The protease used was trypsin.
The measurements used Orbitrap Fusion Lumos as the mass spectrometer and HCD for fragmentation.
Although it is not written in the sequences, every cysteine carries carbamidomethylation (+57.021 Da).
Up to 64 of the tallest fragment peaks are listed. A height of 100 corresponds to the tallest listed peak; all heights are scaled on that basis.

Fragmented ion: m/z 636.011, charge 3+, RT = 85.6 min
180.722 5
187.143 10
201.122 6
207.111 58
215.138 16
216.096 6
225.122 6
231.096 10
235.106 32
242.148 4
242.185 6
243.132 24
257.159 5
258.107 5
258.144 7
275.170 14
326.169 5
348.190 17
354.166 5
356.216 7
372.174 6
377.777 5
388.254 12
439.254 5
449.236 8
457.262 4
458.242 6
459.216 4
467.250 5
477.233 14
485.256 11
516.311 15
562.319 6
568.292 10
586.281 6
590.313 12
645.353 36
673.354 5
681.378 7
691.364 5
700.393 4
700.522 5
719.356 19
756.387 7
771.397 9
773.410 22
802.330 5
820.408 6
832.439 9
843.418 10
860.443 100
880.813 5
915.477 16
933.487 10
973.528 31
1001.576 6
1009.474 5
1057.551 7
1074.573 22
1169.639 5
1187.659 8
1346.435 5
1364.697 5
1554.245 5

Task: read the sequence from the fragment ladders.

At charge 3+, a precursor m/z of 636.011 gives a neutral mass of 1905.011 Da.

Stepping through the y ions from the C-terminus, beginning from water plus a proton (19.018):
y2 275.170: +256.152 = a gap that could be K + Q
y3 388.254: +113.084 = L/I
y4 516.311: +128.057 = Q
y5 645.353: +129.042 = E
y6 773.410: +128.057 = Q
y7 860.443: +87.033 = S
y8 973.528: +113.085 = L/I
y9 1074.573: +101.045 = T
y10 1187.659: +113.086 = L/I
Between the last y ion and the whole peptide (MH+): 718.36 = a stretch of undetermined residues

Reading the b ions from the N-terminus, with a proton (1.007) as the start:
b2 235.106: +234.099 = a gap that could be A + Y, or F + S, or H + P
b3 348.190: +113.084 = L/I
b4 477.233: +129.043 = E
b5 590.313: +113.080 = L/I
b6 719.356: +129.043 = E
b7 832.439: +113.083 = L/I
b8 933.487: +101.048 = T

These singly charged ions give only part of the sequence: [234.099]LELELTLSQEQL[256.152]. I and L are not distinguished.

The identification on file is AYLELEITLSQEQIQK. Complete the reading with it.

Gap 234.099 -> AY (234.100)
Gap 256.152 -> QK (256.154)
Its calculated mass is 1905.010 Da, and the precursor gives 1905.011.

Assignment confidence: 99%
Fragment annotation:
y2 +QK 275.170
y3 +I 388.254
y4 +Q 516.311
y5 +E 645.353
y6 +Q 773.410
y7 +S 860.443
y8 +L 973.528
y9 +T 1074.573
y10 +I 1187.659
b2 +AY 235.106
b3 +L 348.190
b4 +E 477.233
b5 +L 590.313
b6 +E 719.356
b7 +I 832.439
b8 +T 933.487
y2-H2O 257.159
y2-NH3 258.144
y6-NH3 756.387
y7-NH3 843.418
y9-NH3 1057.551
y10-H2O 1169.639
y13-NH3²⁺ 771.397
b4-H2O 459.216
b8-H2O 915.477
a2 207.111
a4 449.236
a5 562.319
a6 691.364
internal-IT-CO 187.143
internal-LS 201.122
internal-IT 215.138
internal-SQ 216.096
internal-LE-H2O 225.122
internal-QI 242.148
internal-LE 243.132
internal-QE 258.107
internal-ELE-H2O 354.166
internal-LEL 356.216
internal-ELE 372.174
internal-LEIT 457.262
internal-LELE 485.256